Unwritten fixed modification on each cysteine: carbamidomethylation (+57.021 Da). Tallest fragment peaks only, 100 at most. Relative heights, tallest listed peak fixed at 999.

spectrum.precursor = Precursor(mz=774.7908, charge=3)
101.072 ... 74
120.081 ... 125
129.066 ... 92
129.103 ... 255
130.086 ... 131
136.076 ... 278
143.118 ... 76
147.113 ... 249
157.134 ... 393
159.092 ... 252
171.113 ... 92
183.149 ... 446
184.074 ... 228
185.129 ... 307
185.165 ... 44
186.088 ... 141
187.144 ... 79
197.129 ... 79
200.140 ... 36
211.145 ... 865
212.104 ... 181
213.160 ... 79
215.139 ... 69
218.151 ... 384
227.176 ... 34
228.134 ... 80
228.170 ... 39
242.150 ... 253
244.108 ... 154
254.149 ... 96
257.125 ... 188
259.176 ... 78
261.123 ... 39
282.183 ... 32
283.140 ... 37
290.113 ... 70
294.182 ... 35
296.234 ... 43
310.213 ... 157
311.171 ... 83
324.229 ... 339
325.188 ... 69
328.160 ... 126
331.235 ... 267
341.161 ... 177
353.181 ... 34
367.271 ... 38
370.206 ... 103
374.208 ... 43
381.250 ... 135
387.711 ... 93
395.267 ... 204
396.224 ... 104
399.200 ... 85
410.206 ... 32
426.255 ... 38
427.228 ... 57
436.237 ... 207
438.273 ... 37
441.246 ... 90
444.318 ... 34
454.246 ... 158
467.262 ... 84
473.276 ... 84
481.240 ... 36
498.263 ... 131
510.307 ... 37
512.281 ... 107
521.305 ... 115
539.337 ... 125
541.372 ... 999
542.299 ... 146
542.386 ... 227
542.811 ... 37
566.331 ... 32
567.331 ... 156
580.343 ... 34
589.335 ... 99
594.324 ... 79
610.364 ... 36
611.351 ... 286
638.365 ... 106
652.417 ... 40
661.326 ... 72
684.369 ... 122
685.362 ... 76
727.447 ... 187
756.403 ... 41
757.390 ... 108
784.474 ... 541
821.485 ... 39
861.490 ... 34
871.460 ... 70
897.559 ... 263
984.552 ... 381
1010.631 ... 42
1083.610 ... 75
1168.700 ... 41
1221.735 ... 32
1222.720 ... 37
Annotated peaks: 147.113: y1 +K, 218.151: y2 +A, 331.235: y3 +I, 444.318: y4 +L, 541.372: y5 +P, 727.447: y6 +W, 784.474: y7 +G, 897.559: y8 +L, 1010.631: y9 +L, 1168.700: y11 +GT, 185.129: b2 +LA, 242.150: b3 +G, 370.206: b4 +Q, 441.246: b5 +A, 512.281: b6 +A, 611.351: b7 +V, 871.460: b9 +YP, 984.552: b10 +L, 1083.610: b11 +V, 129.103: y1-18, 130.086: y1-17, 200.140: y2-18, 1221.735: y12-18, 1222.720: y12-17, 353.181: b4-17, 594.324: b7-17, 756.403: b8-18, 757.390: b8-17, 157.134: a2, 129.066: int(AG), 143.118: int(AV-28), 171.113: int(AV), 183.149: int(PL-28), 185.165: int(LV-28), 186.088: int(GQ), 187.144: int(TL-28), 197.129: int(TL-18), 211.145: int(PL), 213.160: int(LV), 215.139: int(TL), 227.176: int(LL), 228.134: int(VAG), 244.108: int(GW), 257.125: int(AGQ), 261.123: int(YP), 310.213: int(PLV), 324.229: int(PLI), 328.160: int(AGQA), 341.161: int(GWP), 374.208: int(YPL), 381.250: int(PLVA), 395.267: int(PLIA), 438.273: int(PLVAG), 454.246: int(LGWP), 473.276: int(VYPL), 510.307: int(WPLI), 101.072: imm Q, 136.076: imm Y, 159.092: imm W
Best hit: LAGQAAVYPLVAGTLLGWPLIAK
Confidence in the match: near certain
Mods: none; Elemental formula: C112H180N26O27; Monoisotopic mass: 2321.3511 Da; Error: -0.2 ppm; Matched intensity: 75%; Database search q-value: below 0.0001; Neutral mass: 2321.351 Da; Order taken from the database: L1-A2, Y8-P9, G13-T14

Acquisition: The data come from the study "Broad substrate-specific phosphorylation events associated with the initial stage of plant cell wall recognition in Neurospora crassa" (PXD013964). Sample organism: Neurospora crassa. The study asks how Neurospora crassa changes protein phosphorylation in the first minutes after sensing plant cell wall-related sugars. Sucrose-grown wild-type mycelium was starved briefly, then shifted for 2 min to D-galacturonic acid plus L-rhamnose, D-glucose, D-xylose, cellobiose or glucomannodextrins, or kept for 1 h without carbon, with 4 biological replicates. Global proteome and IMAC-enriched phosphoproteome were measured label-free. Sample details: strain: FGSC 2489; genotype: wild type; medium: Vogel's salts, pre-grown on 2% sucrose; treatment: D-galacturonic acid + L-rhamnose; dose: 1 mM each; time: 2 minute. The proteins were cleaved with trypsin. Instrument = Q Exactive.